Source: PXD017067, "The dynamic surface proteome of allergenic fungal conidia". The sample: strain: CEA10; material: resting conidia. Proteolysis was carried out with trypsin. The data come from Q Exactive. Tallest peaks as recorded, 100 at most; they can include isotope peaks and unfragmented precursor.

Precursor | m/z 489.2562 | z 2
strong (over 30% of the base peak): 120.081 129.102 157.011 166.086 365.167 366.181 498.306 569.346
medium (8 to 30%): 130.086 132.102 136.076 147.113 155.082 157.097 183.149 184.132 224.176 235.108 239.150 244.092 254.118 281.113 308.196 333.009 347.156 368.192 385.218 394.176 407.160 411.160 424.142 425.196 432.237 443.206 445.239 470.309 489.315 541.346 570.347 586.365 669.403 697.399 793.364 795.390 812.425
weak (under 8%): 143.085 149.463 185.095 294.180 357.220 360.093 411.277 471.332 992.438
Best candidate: unassigned